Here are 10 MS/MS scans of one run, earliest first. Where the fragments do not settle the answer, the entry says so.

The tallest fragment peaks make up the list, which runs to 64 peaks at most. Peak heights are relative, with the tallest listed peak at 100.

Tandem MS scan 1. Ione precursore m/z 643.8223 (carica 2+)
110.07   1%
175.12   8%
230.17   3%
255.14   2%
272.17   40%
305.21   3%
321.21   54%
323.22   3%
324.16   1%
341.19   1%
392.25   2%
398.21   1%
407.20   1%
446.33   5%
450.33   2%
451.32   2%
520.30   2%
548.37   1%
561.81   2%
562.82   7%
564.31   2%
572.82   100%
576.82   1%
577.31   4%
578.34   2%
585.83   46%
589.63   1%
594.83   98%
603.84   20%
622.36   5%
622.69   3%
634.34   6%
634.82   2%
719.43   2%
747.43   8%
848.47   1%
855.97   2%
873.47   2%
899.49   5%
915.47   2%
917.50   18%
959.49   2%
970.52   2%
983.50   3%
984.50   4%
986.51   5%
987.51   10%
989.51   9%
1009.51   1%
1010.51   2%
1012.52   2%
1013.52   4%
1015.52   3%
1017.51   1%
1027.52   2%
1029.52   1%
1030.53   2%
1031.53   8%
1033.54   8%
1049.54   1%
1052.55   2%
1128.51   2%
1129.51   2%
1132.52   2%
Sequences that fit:
1. [+304.2071]-SGANLTS[+79.9663]PR | 99%
Elemental formula: C44[13C]7H89N14[15N]2O20P
Bond coverage: 7 of 8
Fragment matches: [(175.12, "y1"), (255.14, "y2-NH3"), (272.17, "y2"), (305.21, "cleaved tag"), (341.19, "y3-H3PO4"), (392.25, "b1"), (520.30, "b3"), (594.83, "precursor-H3PO4++"), (634.34, "b4"), (634.82, "precursor-H2O++"), (719.43, "a5"), (747.43, "b5"), (848.47, "b6"), (917.50, "b7-H3PO4")]

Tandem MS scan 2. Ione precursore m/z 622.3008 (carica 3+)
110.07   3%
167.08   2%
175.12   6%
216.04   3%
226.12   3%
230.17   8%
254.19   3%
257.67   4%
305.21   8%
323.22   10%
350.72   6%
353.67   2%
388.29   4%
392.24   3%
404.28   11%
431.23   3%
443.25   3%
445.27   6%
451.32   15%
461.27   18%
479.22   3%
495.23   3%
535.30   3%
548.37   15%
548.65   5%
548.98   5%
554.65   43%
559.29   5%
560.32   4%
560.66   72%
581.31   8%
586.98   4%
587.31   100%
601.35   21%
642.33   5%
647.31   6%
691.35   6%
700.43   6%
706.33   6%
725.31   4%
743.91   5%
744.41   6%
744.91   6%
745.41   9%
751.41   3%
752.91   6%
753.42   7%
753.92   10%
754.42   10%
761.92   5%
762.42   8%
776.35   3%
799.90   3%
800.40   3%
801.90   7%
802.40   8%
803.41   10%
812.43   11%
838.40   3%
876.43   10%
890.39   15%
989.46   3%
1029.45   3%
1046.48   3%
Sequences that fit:
1. [+304.2071]-VY[+79.9663]ENVGLM[+15.9949]QQQR | 90%
Elemental formula: C70[13C]7H127N20[15N]2O27PS
Bond coverage: 10 of 11
Fragment matches: [(175.12, "y1"), (216.04, "Y(ph) immonium"), (305.21, "cleaved tag"), (353.67, "y5++"), (404.28, "b1"), (431.23, "y3"), (559.29, "y4"), (642.33, "y5-CH4SO"), (647.31, "b2"), (706.33, "y5"), (776.35, "b3"), (812.43, "y7-CH4SO"), (876.43, "y7"), (890.39, "b4"), (989.46, "b5"), (1029.45, "b6-NH3"), (1046.48, "b6")]

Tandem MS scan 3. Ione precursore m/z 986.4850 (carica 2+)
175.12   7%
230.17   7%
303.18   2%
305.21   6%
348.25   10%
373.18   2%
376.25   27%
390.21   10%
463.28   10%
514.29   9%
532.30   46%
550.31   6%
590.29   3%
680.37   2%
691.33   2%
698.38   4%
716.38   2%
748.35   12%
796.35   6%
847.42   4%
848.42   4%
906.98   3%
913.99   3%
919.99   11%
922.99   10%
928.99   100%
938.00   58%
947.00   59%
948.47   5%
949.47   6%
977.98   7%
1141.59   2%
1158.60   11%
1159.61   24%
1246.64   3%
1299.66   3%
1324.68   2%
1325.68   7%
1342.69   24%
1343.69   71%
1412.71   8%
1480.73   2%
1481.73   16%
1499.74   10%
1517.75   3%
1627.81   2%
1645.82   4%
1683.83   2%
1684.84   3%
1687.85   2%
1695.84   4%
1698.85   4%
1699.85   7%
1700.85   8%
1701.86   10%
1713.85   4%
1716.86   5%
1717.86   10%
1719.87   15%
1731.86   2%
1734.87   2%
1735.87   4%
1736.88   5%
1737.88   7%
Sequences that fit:
1. [+304.2071]-ASS[+79.9663]PSPLTVGTAESQR | 98%
Elemental formula: C73[13C]7H136N21[15N]2O32P
Bond coverage: 12 of 15
Fragment matches: [(175.12, "y1"), (303.18, "y2"), (305.21, "cleaved tag"), (348.25, "a1"), (373.18, "y3-NH3"), (376.25, "b1"), (390.21, "y3"), (463.28, "b2"), (532.30, "b3-H3PO4"), (590.29, "y5"), (691.33, "y6"), (716.38, "b5-H3PO4"), (748.35, "y7"), (796.35, "b5-H2O"), (847.42, "y8"), (848.42, "y8 M+1"), (948.47, "y9"), (949.47, "y9 M+1"), (1158.60, "y11"), (1324.68, "y13-H2O"), (1342.69, "y13")]

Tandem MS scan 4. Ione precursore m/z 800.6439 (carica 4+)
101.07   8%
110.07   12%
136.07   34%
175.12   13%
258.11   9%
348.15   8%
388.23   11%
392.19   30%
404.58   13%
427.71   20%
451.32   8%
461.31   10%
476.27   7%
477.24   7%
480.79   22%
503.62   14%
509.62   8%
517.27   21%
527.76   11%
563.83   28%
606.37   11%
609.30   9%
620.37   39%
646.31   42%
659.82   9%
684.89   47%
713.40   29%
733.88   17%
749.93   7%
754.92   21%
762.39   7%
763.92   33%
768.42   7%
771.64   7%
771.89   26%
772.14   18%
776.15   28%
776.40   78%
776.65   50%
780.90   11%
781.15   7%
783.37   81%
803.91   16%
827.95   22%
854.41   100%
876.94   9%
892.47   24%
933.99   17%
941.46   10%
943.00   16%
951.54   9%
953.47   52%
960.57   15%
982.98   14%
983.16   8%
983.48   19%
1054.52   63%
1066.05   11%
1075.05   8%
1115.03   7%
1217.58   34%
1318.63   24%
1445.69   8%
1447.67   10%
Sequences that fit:
1. [+304.2071]-RPLTTSPS[+79.9663]LEGTQETYTVAHEENVR | 95%
Elemental formula: C127[13C]7H217N36[15N]2O50P
Bond coverage: 15 of 24
Fragment matches: [(101.07, "Q immonium"), (110.07, "H immonium"), (136.07, "Y immonium"), (175.12, "y1"), (258.11, "internal QE"), (388.23, "y3"), (392.19, "y6++"), (427.71, "y7++"), (461.31, "b1"), (477.24, "y8++"), (480.79, "b6++"), (517.27, "y4"), (527.76, "y9++"), (563.83, "b8-H3PO4++"), (609.30, "y10++"), (620.37, "b9-H3PO4++"), (646.31, "y5"), (659.82, "y11++"), (684.89, "b10-H3PO4++"), (713.40, "b11-H3PO4++"), (733.88, "b10++"), (762.39, "b11++"), (763.92, "b12-H3PO4++"), (776.15, "precursor-H3PO4++++"), (776.40, "precursor-H3PO4++++ M+1"), (776.65, "precursor-H3PO4++++ M+2"), (783.37, "y6"), (803.91, "b12-H2O++"), (827.95, "b13-H3PO4++"), (854.41, "y7"), (876.94, "b13++"), (892.47, "b14-H3PO4++"), (941.46, "b14++"), (943.00, "b15-H3PO4++"), (953.47, "y8"), (960.57, "b6"), (982.98, "b15-H2O++"), (983.48, "b15-H2O++ M+1"), (1054.52, "y9"), (1075.05, "b17-H3PO4++"), (1115.03, "b17-H2O++"), (1217.58, "y10"), (1318.63, "y11"), (1447.67, "y12")]

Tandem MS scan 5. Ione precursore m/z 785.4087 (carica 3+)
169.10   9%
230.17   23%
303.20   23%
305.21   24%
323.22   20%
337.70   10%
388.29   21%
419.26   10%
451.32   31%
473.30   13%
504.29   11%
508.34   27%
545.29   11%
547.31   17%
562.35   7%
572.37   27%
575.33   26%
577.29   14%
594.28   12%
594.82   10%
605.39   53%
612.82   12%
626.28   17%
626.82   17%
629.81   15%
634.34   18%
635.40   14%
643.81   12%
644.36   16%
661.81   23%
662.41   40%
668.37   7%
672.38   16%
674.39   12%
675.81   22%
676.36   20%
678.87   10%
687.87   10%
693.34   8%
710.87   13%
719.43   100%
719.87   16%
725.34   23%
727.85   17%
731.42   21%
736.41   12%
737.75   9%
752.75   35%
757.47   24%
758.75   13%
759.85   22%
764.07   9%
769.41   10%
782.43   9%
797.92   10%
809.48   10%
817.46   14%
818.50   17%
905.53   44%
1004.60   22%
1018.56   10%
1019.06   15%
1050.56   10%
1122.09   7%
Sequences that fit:
1. [+304.2071]-S[+79.9663]RGSFGM[+15.9949]QVVSVGGPGK[+304.2071] | 50%
2. [+304.2071]-SRGS[+79.9663]FGM[+15.9949]QVVSVGGPGK[+304.2071] | 45%
Same sequence; the site is what is uncertain.
Fragment matches, assuming the first: [(303.20, "y3++"), (305.21, "cleaved tag"), (337.70, "b4-H3PO4++"), (451.32, "y1"), (508.34, "y2"), (577.29, "b8-H3PO4++"), (605.39, "y3"), (626.28, "b8++"), (626.82, "b9-H3PO4++"), (662.41, "y4"), (674.39, "b4-H3PO4"), (675.81, "b9++"), (676.36, "b10-H3PO4++"), (719.43, "y5"), (719.87, "b11-H3PO4++"), (725.34, "b10++"), (752.75, "precursor-H3PO4+++"), (759.85, "b11-H2O++"), (764.07, "precursor-CH4SO+++"), (769.41, "b12-H3PO4++"), (797.92, "b13-H3PO4++"), (818.50, "y6"), (905.53, "y7"), (1004.60, "y8")]

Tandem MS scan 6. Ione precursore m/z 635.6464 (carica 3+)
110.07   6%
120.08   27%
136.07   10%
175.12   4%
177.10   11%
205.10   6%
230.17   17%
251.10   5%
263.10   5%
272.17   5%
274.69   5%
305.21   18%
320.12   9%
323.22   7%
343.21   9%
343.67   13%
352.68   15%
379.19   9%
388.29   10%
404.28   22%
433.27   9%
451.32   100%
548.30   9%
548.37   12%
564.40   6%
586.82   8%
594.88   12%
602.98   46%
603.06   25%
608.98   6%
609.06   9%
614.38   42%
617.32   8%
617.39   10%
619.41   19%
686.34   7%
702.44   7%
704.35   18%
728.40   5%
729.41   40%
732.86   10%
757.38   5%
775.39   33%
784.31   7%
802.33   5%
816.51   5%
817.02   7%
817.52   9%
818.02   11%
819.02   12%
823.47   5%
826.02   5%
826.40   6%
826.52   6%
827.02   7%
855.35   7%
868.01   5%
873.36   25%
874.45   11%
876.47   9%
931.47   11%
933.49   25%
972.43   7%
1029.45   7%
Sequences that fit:
1. [+304.2071]-QDS[+79.9663]SAVGFDYK[+304.2071] | 95%
Elemental formula: C69[13C]14H128N15[15N]4O29P
Bond coverage: 9 of 10
Fragment matches: [(120.08, "F immonium"), (136.07, "Y immonium"), (177.10, "internal GF-CO"), (205.10, "internal GF"), (263.10, "internal FD"), (305.21, "cleaved tag"), (320.12, "internal GFD"), (433.27, "b1"), (451.32, "y1"), (548.30, "b2"), (614.38, "y2"), (617.32, "b3-H3PO4"), (704.35, "b4-H3PO4"), (729.41, "y3"), (775.39, "b5-H3PO4"), (784.31, "b4-H2O"), (802.33, "b4"), (855.35, "b5-H2O"), (873.36, "b5"), (874.45, "b6-H3PO4"), (876.47, "y4"), (931.47, "b7-H3PO4"), (933.49, "y5"), (972.43, "b6"), (1029.45, "b7")]

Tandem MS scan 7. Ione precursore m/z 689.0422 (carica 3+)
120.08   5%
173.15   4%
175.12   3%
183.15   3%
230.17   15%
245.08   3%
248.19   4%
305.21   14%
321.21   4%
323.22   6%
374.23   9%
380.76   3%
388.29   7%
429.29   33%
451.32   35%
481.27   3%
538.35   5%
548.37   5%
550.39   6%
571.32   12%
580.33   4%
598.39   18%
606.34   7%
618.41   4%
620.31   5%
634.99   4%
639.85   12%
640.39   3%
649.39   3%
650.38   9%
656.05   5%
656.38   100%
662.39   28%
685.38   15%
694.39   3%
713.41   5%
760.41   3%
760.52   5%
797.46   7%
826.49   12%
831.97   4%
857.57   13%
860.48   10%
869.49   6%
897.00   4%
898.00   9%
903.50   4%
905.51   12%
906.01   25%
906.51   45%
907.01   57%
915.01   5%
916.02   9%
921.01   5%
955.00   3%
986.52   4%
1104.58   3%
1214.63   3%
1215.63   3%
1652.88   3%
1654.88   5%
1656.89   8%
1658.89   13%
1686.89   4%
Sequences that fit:
1. [+304.2071]-S[+79.9663]GK[+304.2071]YDLDFK[+304.2071] | 99%
Elemental formula: C73[13C]21H149N14[15N]6O28P
Bond coverage: 6 of 8
Fragment matches: [(120.08, "F immonium"), (305.21, "cleaved tag"), (451.32, "y1"), (481.27, "b3++"), (571.32, "b5-H3PO4++"), (598.39, "y2"), (620.31, "b5++"), (656.38, "precursor-H3PO4+++"), (685.38, "b7-H3PO4++"), (713.41, "y3"), (797.46, "y8++"), (826.49, "y4"), (1104.58, "y6")]

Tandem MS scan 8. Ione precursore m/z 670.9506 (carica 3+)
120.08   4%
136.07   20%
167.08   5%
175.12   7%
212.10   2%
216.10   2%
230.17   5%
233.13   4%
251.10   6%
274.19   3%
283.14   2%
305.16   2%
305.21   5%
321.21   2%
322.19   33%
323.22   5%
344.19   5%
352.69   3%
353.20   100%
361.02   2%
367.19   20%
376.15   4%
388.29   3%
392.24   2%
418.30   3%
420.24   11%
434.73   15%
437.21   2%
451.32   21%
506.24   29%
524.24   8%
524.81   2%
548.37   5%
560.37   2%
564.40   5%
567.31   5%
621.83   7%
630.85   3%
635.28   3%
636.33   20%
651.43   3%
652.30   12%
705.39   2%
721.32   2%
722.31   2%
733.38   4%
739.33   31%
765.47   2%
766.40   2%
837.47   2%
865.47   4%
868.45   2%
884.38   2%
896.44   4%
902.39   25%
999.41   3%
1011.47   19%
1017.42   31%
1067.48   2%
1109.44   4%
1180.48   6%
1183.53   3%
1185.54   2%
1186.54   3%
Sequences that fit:
1. [+304.2071]-DFS[+79.9663]PYDYSQSDFR | 98%
Elemental formula: C81[13C]7H121N18[15N]2O32P
Bond coverage: 11 of 12
Fragment matches: [(120.08, "F immonium"), (136.07, "Y immonium"), (175.12, "y1"), (216.10, "internal SQ"), (251.10, "internal YS"), (305.16, "y2-NH3"), (305.21, "cleaved tag"), (322.19, "y2"), (376.15, "internal PYD"), (392.24, "a1"), (420.24, "b1"), (437.21, "y3"), (506.24, "y4-H2O"), (524.24, "y4"), (567.31, "b2"), (635.28, "y5-NH3"), (636.33, "b3-H3PO4"), (652.30, "y5"), (721.32, "y6-H2O"), (722.31, "y6-NH3"), (733.38, "b4-H3PO4"), (739.33, "y6"), (884.38, "y7-H2O"), (896.44, "b5-H3PO4"), (902.39, "y7"), (999.41, "y8-H2O"), (1011.47, "b6-H3PO4"), (1017.42, "y8"), (1109.44, "b6"), (1180.48, "y9")]

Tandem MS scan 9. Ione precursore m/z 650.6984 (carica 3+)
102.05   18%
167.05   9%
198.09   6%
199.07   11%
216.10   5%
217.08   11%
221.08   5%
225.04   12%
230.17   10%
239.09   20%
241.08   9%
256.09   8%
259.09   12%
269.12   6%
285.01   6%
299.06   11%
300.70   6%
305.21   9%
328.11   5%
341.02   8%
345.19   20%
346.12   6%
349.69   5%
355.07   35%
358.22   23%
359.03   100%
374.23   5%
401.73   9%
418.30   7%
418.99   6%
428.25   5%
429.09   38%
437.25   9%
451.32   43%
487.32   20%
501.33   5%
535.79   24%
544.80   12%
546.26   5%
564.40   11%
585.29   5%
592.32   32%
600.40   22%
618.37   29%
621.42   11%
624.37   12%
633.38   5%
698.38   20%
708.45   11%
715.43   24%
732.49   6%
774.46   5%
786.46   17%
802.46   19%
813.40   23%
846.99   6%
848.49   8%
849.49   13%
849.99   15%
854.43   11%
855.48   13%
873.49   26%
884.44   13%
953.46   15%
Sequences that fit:
1. [+304.2071]-LT[+79.9663]VSSLQESGLK[+304.2071] | 98%
Elemental formula: C70[13C]14H147N16[15N]4O29P
Bond coverage: 6 of 11
Fragment matches: [(102.05, "E immonium"), (305.21, "cleaved tag"), (418.30, "b1"), (451.32, "y1"), (501.33, "b2-H3PO4"), (564.40, "y2"), (600.40, "b3-H3PO4"), (621.42, "y3"), (698.38, "b3"), (708.45, "y4"), (774.46, "b5-H3PO4"), (854.43, "b5-H2O")]

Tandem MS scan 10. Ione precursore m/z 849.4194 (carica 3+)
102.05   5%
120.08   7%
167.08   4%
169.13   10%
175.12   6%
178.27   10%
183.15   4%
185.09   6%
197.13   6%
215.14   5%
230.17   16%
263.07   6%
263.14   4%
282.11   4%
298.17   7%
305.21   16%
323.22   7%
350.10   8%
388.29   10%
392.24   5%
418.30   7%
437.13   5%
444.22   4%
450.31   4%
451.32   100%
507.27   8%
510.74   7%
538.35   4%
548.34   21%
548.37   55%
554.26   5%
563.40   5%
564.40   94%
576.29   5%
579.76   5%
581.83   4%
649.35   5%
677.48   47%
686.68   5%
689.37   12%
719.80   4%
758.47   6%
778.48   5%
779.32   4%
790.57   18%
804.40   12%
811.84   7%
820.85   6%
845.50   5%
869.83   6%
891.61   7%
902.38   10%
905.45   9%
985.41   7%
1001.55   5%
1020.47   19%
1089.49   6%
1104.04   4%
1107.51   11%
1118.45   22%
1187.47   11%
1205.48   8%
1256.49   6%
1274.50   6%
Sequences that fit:
1. [+304.2071]-SDS[+79.9663]LDTDSSM[+15.9949]DTTLILK[+304.2071] | 80%
2. [+304.2071]-S[+79.9663]DSLDTDSSM[+15.9949]DTTLILK[+304.2071] | 10%
Same sequence; the site is what is uncertain.
Fragment matches, assuming the first: [(197.13, "internal TL-H2O"), (215.14, "internal TL"), (263.07, "internal M[+15.9949]D"), (305.21, "cleaved tag"), (350.10, "internal SM[+15.9949]D"), (392.24, "b1"), (437.13, "internal DSSM[+15.9949]"), (451.32, "y1"), (507.27, "b2"), (564.40, "y2"), (576.29, "b3-H3PO4"), (677.48, "y3"), (689.37, "b4-H3PO4"), (790.57, "y4"), (804.40, "b5-H3PO4"), (891.61, "y5"), (902.38, "b5"), (905.45, "b6-H3PO4"), (985.41, "b6-H2O"), (1107.51, "b8-H3PO4"), (1118.45, "b7"), (1187.47, "b8-H2O"), (1205.48, "b8"), (1274.50, "b9-H2O")]

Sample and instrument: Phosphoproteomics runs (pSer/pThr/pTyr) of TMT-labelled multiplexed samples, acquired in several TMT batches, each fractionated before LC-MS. TMT-labelled peptides enriched for phosphopeptides (pS/pT/pY), fractionated, analysed by LC-MS with a 180 min gradient. Sample details: fraction: 5. Protease: trypsin. Ions fragmented via HCD.